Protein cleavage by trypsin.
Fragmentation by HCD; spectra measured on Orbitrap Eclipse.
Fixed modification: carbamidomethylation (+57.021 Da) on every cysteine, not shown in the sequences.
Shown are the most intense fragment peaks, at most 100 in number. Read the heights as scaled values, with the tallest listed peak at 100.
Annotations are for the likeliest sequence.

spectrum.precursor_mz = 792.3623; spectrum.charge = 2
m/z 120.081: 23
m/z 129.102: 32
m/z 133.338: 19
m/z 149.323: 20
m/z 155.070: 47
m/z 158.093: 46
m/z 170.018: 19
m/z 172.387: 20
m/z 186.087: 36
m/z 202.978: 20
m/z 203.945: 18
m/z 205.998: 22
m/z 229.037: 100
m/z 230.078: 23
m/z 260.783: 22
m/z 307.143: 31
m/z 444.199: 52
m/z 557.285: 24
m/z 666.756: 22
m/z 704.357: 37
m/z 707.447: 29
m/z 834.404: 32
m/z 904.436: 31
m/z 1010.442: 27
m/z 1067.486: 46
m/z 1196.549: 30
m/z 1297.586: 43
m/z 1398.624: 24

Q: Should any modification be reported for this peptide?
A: Nope.

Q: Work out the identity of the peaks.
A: imm. F at 120.081, y1-H2O at 129.102, a2 at 158.093, b2 at 186.087, y2 at 307.143, y3 at 444.199, y4 at 557.285, y5 at 704.357, y7 at 904.436, y8 at 1067.486, y9 at 1196.549, y10 at 1297.586, y11 at 1398.624

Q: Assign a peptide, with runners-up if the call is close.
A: NATTEYAEFLHCK (0.99)

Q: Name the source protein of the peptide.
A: Dynamin-1 (DNM1, Q05193), residues 75 to 87.

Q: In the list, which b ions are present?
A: b2.